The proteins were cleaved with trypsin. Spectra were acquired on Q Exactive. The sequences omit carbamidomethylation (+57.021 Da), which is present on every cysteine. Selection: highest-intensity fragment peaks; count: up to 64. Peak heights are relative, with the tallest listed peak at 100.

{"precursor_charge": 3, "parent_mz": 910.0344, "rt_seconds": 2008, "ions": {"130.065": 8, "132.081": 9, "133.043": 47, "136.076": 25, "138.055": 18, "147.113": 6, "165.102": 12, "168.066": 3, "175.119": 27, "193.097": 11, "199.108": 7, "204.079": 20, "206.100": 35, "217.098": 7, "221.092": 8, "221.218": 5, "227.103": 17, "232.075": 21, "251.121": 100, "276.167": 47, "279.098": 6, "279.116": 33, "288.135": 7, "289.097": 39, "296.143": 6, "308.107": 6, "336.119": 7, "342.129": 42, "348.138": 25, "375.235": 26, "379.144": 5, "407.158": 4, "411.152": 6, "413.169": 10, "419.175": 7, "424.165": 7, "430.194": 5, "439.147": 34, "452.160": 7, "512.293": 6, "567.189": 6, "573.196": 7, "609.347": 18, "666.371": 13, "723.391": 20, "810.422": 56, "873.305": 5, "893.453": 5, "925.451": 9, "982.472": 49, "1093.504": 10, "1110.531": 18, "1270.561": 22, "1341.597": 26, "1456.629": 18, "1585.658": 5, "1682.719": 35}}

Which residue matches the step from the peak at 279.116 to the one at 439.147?
With a residue mass of 160.031, cysteine (C) with carbamidomethylation matches the gap of 160.031.

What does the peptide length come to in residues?
Length: 25 residues.

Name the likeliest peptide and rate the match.
MFCAGYDSNPEDACQGDSGGPHVTR, near certain

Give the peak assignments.
immonium C(cam) 133.043, immonium Y 136.076, y1 175.119, int GY-28 193.097, int PE-28 199.108, int CA-28 204.079, int GY 221.092, int PE 227.103, int CA 232.075, a2 251.121, y2 276.167, int YD 279.098, b2 279.116, int CQ 289.097, int FC 308.107, int GYD 336.119, int PED 342.129, y3 375.235, int FCA 379.144, int AGYD 407.158, a3 411.152, int PEDA 413.169, b3 439.147, int CAGY 452.160, y4 512.293, int PEDAC 573.196, y5 609.347, y6 666.371, y7 723.391, y8 810.422, y9 925.451, y10 982.472, y11-17 1093.504, y11 1110.531, y12 1270.561, y13 1341.597, y14 1456.629, y15 1585.658, y16 1682.719

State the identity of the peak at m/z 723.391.
You are looking at y7 at m/z 723.391, which corresponds to the last 7 residues (GGPHVTR), charge 1+.

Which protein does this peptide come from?
Coagulation factor X (F10, F6TDH5), residues 403 to 427.